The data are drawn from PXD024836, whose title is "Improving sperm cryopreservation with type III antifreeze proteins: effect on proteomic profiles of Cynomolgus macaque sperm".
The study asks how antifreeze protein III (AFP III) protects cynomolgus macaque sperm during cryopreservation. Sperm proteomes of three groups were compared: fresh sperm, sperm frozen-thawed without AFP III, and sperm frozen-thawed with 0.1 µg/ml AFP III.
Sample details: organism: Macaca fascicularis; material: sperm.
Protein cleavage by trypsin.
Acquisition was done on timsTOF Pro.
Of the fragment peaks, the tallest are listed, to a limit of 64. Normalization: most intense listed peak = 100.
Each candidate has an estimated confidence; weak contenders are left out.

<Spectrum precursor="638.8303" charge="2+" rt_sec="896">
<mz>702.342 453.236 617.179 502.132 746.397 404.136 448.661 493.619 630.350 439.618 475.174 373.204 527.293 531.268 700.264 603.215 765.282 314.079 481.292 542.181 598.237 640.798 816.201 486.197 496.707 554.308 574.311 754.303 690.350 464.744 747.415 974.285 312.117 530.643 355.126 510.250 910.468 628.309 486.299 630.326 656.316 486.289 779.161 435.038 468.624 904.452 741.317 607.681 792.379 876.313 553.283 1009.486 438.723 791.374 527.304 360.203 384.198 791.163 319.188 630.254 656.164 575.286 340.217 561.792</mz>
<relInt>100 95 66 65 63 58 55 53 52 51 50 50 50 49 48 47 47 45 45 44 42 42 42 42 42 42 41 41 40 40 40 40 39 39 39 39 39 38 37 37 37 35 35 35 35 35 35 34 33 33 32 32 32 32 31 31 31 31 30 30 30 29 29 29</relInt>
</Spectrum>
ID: GPIS(-18.01)GHPYLPEK [0.40]; something else [0.60]
Precursor neutral mass: 1275.646 Da
Fragment matches: 373.204 is y(3), 486.289 is y(4), 531.268 is b(6), 553.283 is y(10)-NH3^2, 561.792 is y(10)^2, 628.309 is b(7), 630.326 is precursor-NH3^2, 746.397 is y(6), 791.374 is b(8), 904.452 is b(9), 1009.486 is y(9)